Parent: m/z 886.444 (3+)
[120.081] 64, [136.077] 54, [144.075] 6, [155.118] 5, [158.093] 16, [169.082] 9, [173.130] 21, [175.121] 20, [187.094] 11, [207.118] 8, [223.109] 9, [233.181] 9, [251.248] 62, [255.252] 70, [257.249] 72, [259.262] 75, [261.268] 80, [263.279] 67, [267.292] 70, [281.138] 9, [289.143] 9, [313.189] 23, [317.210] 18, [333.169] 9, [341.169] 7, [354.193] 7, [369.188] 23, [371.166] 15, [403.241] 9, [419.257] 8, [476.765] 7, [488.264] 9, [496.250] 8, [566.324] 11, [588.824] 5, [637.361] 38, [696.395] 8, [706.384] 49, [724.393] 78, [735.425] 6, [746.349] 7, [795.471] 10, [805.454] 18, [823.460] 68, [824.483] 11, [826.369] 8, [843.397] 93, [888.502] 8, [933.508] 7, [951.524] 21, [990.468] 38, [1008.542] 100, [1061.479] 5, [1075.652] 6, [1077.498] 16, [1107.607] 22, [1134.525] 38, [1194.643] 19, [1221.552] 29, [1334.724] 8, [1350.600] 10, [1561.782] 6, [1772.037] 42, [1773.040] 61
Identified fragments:
120.081,imm. F
136.077,imm. Y
158.093,y1-NH3
175.121,y1
419.257,b1
496.250,y4
566.324,b2
637.361,b3
696.395,a4
706.384,b4-H2O
724.393,b4
746.349,y6
795.471,a5
805.454,b5-H2O
823.460,b5
826.369,y7-NH3
843.397,y7
933.508,b6-H2O
951.524,b6
990.468,y8
1008.542,b7
1077.498,y9
1107.607,b8
1134.525,y10
1194.643,b9
1221.552,y11
1350.600,y12
Putative IDs:
* [TMTpro]-NFASVQGVSLESGSFPSYSAYR [0.99]
Bond coverage: 18 of 21 | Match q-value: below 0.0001 | Order not shown by the fragments: S17-Y18, S19-Y21

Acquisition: Sample from Cricetulus griseus. Experimental condition: run type: fraction series; strain: CHO-K1 GS; material: cells; extract: tryptic peptides, high pH reversed-phase fraction; fraction: fraction 3. Digestion protease: trypsin. Tandem mass spectra were obtained on timsTOF Pro.